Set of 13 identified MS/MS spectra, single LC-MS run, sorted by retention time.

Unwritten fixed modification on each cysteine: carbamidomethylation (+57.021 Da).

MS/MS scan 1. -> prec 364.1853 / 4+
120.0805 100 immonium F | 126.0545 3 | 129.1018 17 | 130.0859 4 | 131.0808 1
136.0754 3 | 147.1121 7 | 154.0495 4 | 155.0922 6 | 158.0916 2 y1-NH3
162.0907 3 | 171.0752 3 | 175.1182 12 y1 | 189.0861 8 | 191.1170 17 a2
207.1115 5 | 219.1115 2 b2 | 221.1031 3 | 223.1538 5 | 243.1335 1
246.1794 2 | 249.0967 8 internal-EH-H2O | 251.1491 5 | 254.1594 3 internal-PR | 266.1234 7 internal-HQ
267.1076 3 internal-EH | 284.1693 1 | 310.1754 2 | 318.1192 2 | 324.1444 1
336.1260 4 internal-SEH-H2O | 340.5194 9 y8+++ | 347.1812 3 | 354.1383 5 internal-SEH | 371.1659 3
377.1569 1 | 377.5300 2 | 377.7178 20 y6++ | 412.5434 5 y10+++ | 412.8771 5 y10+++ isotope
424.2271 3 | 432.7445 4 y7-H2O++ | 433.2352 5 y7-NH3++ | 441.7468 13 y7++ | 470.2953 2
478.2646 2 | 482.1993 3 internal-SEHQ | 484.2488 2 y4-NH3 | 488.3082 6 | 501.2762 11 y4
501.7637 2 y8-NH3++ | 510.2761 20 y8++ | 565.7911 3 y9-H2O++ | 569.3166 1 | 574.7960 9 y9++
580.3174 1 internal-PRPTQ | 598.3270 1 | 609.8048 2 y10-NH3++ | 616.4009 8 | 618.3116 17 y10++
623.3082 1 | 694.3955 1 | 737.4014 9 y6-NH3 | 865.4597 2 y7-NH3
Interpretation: AFSEHQPRPTQR
Estimated probability: 99%
Next best: none close
Modified residues: none
Theoretical neutral mass: 1452.7222 Da
Explained intensity: 72%
Backbone bonds with an ion: 7 of 11
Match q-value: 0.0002
Species: Mus musculus

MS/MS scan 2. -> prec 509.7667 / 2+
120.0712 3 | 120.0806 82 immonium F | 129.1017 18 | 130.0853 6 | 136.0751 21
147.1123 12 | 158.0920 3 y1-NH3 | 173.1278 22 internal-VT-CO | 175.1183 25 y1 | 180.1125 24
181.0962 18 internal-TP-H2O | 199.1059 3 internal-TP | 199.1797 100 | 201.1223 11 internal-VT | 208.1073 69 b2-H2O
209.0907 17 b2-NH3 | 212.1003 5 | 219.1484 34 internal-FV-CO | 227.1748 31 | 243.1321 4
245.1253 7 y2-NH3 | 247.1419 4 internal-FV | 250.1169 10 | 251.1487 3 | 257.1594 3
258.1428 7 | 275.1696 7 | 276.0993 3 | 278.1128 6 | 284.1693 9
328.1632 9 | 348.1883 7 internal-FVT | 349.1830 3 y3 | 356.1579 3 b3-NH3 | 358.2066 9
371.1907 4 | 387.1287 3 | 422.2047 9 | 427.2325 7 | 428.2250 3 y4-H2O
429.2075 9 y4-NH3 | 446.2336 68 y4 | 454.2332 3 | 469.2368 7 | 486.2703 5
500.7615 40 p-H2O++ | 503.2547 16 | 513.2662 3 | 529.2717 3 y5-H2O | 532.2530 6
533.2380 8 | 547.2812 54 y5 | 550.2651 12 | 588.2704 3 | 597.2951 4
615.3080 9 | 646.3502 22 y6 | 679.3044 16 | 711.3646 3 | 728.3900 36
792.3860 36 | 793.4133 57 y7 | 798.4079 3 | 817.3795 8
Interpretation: QPFVTPSSR
Estimated probability: 99%
Next best: none close
Modified residues: none
Theoretical neutral mass: 1017.5243 Da
Explained intensity: 53%
Backbone bonds with an ion: 6 of 8
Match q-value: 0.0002
Species: Mus musculus
Further peaks fit a co-eluting peptide: LILEQM(+15.99)QK/2 at m/z 509.78, with 147.1123 = y1, 227.1748 = b2, 275.1696 = y2, 422.2047 = y3, 550.2651 = y4, 679.3044 = y5, 792.3860 = y6

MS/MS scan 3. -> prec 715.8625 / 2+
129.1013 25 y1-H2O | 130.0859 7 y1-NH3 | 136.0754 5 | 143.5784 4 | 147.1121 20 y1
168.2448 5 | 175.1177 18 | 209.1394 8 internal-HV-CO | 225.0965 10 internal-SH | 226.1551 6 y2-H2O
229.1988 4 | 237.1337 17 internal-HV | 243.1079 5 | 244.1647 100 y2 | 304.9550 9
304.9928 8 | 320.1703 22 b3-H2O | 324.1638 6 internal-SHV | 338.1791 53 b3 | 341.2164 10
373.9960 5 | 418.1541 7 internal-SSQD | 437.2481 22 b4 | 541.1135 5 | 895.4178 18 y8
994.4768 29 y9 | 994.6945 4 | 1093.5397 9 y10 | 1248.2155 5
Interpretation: ISHVVSFSSQDPK
Estimated probability: 90%
Next best: none close
Modified residues: none
Theoretical neutral mass: 1429.7201 Da
Explained intensity: 81%
Backbone bonds with an ion: 5 of 12
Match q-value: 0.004

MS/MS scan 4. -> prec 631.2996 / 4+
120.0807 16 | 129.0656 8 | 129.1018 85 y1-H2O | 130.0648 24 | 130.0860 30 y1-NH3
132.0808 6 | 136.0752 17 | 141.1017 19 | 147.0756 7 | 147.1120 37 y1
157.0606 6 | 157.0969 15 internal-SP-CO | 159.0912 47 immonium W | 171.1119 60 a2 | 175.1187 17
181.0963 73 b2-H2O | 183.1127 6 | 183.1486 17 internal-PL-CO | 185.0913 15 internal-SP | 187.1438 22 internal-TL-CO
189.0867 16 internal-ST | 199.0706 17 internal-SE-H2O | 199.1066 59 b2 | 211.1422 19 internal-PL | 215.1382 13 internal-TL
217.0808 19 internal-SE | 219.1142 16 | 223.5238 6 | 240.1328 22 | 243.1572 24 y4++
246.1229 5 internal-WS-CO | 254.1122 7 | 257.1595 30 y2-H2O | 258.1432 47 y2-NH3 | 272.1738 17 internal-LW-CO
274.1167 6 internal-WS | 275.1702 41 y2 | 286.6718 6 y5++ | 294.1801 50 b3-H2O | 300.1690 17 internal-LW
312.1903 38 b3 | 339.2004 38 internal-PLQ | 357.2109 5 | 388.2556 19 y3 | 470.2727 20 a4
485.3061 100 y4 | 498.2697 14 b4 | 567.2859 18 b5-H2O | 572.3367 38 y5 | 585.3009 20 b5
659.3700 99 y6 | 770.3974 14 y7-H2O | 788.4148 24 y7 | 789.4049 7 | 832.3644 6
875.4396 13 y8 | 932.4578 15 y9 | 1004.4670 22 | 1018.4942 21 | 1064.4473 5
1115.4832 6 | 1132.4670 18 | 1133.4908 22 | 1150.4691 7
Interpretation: PTLWSPSTQHHGSSSGSESSPLQK
Estimated probability: 99%
Next best: none close
Modified residues: none
Theoretical neutral mass: 2521.1833 Da
Explained intensity: 81%
Backbone bonds with an ion: 13 of 23
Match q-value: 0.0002
Species: Mus musculus

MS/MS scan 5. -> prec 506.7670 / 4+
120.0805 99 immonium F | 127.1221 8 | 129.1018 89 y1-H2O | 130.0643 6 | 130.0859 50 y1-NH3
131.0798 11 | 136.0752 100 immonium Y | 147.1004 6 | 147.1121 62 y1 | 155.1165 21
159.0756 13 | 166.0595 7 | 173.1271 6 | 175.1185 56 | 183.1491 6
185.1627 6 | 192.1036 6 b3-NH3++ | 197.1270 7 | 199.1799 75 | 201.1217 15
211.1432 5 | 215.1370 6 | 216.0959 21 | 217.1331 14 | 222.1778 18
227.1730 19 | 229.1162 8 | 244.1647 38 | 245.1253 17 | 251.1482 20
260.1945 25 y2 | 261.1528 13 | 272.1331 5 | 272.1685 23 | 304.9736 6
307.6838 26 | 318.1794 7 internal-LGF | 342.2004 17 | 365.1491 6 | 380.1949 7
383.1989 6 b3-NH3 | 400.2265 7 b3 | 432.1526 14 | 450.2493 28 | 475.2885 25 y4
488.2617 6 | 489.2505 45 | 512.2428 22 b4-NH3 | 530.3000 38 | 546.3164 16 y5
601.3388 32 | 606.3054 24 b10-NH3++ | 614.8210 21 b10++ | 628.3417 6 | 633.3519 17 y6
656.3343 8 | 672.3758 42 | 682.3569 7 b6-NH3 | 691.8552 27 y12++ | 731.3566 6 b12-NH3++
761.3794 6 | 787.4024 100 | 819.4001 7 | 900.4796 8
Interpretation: KRDELGFRPEYSASQLK
Estimated probability: 99%
Next best: none close
Modified residues: none
Theoretical neutral mass: 2023.0487 Da
Explained intensity: 42%
Backbone bonds with an ion: 8 of 16
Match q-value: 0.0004
Species: Mus musculus
Further peaks fit a co-eluting peptide: LLDAAGANLR/2 at m/z 507.29, with 175.1185 = y1, 227.1730 = b2, 342.2004 = b3, 530.3000 = y5, 601.3388 = y6, 672.3758 = y7, 787.4024 = y8, 900.4796 = y9

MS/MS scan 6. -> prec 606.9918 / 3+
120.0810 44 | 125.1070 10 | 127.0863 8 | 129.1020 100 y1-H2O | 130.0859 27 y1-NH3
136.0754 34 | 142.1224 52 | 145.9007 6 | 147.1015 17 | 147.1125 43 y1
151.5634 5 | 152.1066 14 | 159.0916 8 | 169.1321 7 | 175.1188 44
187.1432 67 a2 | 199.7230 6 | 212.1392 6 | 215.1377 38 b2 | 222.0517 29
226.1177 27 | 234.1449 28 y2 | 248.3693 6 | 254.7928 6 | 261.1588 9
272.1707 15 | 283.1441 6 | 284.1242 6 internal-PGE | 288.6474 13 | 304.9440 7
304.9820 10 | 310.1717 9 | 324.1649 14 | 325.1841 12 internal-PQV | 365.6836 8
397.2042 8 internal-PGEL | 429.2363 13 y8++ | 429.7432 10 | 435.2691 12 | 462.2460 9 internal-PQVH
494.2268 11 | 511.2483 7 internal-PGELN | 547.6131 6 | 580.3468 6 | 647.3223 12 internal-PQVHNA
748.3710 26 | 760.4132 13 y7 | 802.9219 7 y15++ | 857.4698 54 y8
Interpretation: LTPQVHNATPGELNISK
Estimated probability: 90%
Next best: none close
Modified residues: none
Theoretical neutral mass: 1817.9636 Da
Explained intensity: 47%
Backbone bonds with an ion: 5 of 16
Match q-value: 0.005
Species: Mus musculus

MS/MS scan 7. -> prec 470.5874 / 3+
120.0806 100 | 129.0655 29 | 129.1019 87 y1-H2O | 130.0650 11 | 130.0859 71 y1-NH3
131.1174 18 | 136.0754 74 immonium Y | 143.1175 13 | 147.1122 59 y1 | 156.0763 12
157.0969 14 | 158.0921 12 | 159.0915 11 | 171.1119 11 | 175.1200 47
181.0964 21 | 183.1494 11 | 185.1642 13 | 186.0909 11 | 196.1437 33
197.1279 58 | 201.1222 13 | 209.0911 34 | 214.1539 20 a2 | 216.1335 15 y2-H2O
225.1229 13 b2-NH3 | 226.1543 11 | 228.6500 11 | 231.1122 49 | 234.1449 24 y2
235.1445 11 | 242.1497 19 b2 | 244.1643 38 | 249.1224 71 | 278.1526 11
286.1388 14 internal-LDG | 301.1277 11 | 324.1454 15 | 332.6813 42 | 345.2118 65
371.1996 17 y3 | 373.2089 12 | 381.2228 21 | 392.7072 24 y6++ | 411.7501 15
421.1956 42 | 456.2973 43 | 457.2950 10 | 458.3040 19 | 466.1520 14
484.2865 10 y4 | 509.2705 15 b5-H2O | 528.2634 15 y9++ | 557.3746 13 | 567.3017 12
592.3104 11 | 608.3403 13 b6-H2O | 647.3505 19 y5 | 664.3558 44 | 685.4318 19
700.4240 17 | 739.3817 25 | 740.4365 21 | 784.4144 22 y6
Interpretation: QILDGVHYLHSK
Estimated probability: 99%
Next best: none close
Modified residues: none
Theoretical neutral mass: 1408.7463 Da
Explained intensity: 32%
Backbone bonds with an ion: 8 of 11
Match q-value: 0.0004
Species: Mus musculus

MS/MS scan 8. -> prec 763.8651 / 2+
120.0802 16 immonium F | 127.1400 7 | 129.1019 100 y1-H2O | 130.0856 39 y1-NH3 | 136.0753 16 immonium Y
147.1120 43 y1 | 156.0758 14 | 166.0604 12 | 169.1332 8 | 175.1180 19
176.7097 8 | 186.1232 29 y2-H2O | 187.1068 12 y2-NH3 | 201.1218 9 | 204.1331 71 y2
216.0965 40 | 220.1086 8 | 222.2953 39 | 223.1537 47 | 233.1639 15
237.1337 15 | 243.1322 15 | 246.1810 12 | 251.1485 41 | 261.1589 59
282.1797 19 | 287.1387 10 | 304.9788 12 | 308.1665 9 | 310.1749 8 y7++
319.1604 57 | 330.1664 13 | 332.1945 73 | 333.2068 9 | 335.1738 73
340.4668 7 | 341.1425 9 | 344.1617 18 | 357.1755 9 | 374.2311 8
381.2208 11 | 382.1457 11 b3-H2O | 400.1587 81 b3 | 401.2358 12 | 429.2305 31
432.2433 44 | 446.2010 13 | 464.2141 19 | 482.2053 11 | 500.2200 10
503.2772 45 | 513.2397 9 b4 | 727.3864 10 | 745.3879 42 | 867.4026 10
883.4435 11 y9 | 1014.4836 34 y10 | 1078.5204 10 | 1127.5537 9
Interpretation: FDHIMYTGSTAVGK
Estimated probability: 90%
Next best: none close
Modified residues: none
Theoretical neutral mass: 1525.7235 Da
Explained intensity: 33%
Backbone bonds with an ion: 6 of 13
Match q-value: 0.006
Species: Mus musculus

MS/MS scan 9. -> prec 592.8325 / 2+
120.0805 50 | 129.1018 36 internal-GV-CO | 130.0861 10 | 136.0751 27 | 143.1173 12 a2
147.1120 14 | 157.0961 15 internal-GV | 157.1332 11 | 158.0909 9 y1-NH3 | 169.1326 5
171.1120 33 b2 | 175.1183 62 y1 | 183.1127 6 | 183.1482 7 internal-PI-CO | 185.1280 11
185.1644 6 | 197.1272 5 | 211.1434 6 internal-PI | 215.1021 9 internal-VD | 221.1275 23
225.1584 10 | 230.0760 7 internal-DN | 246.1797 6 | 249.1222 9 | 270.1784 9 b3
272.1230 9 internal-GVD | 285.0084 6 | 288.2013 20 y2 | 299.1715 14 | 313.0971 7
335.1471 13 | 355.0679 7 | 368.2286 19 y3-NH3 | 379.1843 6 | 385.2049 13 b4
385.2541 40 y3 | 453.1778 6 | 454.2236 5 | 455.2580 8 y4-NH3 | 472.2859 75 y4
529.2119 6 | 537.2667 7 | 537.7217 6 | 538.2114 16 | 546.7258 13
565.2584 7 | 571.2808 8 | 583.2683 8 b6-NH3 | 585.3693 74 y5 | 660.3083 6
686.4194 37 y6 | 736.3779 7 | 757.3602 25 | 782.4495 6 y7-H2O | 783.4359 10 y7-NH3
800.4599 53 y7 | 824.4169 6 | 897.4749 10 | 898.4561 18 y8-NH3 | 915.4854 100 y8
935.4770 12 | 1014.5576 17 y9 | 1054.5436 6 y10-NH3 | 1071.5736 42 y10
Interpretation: LGVDNTLSPIR
Estimated probability: 99%
Next best: none close
Modified residues: none
Theoretical neutral mass: 1183.6561 Da
Explained intensity: 66%
Backbone bonds with an ion: 10 of 10
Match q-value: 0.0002
Species: Mus musculus

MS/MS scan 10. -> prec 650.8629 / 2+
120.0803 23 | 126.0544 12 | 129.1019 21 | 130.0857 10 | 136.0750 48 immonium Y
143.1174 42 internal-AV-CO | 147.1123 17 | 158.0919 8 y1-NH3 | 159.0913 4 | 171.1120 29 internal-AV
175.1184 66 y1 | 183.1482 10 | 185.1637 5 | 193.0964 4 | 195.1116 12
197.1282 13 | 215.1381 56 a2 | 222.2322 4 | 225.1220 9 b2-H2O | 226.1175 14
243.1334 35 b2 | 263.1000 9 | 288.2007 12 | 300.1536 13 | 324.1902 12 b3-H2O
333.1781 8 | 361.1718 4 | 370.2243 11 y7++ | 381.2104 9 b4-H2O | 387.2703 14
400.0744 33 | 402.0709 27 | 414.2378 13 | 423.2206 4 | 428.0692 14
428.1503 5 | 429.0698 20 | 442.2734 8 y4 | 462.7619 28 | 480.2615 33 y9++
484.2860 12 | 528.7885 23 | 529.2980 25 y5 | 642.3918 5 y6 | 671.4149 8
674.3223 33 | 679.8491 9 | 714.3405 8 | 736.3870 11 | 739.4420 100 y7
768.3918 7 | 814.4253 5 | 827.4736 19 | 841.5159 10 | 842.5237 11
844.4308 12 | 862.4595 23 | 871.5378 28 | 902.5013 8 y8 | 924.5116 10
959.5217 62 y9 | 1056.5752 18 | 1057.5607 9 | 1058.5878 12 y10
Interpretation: ELVGYPLSPAVR
Estimated probability: 99%
Next best: none close
Modified residues: none
Theoretical neutral mass: 1299.7187 Da
Explained intensity: 49%
Backbone bonds with an ion: 8 of 11
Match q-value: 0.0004
Species: Mus musculus

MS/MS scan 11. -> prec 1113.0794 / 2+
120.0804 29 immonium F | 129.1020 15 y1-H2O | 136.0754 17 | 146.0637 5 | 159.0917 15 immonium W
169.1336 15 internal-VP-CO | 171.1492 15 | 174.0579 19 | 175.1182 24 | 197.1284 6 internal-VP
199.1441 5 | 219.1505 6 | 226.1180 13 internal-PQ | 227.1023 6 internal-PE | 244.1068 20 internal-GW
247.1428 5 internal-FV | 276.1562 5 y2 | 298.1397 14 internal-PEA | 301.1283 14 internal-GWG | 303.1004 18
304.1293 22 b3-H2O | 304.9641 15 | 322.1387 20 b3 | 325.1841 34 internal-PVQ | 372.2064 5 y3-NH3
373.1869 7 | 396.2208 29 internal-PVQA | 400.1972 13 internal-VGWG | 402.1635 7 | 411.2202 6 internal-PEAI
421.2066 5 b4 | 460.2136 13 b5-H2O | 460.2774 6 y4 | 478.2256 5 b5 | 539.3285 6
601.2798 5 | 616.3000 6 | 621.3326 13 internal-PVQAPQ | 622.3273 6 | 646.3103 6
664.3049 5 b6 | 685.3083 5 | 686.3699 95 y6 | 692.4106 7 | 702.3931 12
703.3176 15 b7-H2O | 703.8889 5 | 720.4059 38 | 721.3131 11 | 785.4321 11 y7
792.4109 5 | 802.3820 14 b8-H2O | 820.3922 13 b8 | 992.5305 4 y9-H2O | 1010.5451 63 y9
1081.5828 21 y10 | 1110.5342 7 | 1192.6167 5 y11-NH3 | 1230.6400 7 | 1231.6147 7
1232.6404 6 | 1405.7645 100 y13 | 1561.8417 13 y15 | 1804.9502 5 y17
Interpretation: SSFVGWGVPVQAPQVPEAIEK
Estimated probability: 99%
Next best: none close
Modified residues: none
Theoretical neutral mass: 2224.1528 Da
Explained intensity: 71%
Backbone bonds with an ion: 11 of 20
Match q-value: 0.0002
Species: Mus musculus

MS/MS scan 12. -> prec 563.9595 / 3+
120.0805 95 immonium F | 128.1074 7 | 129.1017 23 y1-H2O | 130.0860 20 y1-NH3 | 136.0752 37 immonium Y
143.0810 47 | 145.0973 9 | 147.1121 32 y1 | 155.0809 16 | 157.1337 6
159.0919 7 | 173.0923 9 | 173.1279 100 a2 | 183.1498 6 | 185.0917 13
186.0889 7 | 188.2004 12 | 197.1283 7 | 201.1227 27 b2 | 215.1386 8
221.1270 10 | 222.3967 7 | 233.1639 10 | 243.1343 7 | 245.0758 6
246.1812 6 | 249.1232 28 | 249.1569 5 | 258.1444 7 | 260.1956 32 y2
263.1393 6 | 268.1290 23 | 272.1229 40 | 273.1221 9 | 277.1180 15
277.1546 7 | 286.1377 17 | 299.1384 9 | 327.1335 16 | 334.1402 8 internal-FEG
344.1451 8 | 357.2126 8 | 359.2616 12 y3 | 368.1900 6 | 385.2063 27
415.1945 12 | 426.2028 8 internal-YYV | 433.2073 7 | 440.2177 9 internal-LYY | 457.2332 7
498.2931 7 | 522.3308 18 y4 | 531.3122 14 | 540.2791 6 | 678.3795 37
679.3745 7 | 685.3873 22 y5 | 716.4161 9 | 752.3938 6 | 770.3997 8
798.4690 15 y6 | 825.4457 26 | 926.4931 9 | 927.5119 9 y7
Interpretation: SIFEGGATELYYVLK
Estimated probability: 99%
Next best: none close
Modified residues: none
Theoretical neutral mass: 1688.8661 Da
Explained intensity: 44%
Backbone bonds with an ion: 8 of 14
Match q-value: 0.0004
Species: Mus musculus

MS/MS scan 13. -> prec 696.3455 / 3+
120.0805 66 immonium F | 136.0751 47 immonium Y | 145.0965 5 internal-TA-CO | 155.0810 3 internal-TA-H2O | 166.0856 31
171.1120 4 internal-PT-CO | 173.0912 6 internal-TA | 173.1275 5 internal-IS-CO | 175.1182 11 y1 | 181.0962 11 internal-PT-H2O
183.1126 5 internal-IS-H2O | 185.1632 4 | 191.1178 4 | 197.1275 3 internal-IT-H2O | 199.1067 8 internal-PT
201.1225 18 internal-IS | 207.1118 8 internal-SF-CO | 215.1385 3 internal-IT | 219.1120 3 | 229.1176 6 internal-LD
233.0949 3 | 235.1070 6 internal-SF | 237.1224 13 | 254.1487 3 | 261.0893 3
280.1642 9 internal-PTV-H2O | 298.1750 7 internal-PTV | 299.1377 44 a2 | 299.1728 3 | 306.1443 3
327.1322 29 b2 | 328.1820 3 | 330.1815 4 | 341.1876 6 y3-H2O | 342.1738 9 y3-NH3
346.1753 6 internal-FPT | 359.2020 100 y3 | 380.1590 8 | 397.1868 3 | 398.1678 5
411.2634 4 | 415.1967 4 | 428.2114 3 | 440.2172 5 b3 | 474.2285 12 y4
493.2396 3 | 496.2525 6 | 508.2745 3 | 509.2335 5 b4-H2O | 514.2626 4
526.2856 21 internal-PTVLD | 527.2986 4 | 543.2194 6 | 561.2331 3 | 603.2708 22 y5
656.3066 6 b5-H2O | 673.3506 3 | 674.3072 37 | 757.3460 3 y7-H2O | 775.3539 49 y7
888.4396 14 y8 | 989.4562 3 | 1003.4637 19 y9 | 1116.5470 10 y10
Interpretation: YYISFPTVLDITAEDPSR
Estimated probability: 99%
Next best: none close
Modified residues: none
Theoretical neutral mass: 2086.0259 Da
Explained intensity: 77%
Backbone bonds with an ion: 10 of 17
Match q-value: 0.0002
Species: Mus musculus

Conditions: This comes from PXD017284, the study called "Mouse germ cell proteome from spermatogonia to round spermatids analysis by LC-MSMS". The sample was sourced from Mus musculus. Proteins were digested with trypsin. Acquired on Q Exactive HF with HCD.